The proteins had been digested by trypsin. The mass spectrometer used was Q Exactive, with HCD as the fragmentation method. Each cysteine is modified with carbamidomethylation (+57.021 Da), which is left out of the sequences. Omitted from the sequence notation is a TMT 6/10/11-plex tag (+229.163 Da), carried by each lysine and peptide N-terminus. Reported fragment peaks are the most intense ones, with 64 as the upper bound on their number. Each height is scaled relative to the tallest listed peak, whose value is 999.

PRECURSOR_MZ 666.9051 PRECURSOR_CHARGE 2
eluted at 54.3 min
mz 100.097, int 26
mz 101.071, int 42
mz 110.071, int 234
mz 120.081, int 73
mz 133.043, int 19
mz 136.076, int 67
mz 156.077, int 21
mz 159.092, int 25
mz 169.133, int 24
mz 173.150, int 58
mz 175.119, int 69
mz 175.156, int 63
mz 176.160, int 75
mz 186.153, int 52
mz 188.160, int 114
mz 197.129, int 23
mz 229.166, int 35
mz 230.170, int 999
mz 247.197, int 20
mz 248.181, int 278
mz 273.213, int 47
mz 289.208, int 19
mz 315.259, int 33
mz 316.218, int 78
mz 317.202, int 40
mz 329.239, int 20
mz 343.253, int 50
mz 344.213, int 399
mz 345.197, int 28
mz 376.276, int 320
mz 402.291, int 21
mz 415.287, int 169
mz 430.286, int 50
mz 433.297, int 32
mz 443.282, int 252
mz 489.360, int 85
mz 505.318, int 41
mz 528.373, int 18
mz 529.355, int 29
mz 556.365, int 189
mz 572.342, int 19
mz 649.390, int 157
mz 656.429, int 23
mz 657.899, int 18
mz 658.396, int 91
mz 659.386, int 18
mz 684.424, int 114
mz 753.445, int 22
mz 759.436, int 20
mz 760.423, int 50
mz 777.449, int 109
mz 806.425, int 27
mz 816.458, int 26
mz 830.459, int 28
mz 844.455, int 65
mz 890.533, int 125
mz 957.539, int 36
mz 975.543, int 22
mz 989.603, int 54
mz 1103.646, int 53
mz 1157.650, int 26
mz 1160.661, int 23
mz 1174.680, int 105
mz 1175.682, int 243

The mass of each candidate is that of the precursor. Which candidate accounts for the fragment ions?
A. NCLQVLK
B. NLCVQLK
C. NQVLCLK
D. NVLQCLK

Which one? D, NVLQCLK. Count the b and y ions that match: 7 for A, 6 for B, 8 for C and 12 for D.

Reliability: 99%
Annotation: 101.071 is immonium Q; 133.043 is immonium C(cam); 230.170 is tag ion; 316.218 is a1; 344.213 is b1; 376.276 is y1; 415.287 is a2; 443.282 is b2; 489.360 is y2; 528.373 is a3; 556.365 is b3; 649.390 is y3; 656.429 is a4; 657.899 is prec-H2O 2+; 658.396 is prec-NH3 2+; 684.424 is b4; 759.436 is y4-H2O; 760.423 is y4-NH3; 777.449 is y4; 816.458 is a5; 844.455 is b5; 890.533 is y5; 957.539 is b6; 989.603 is y6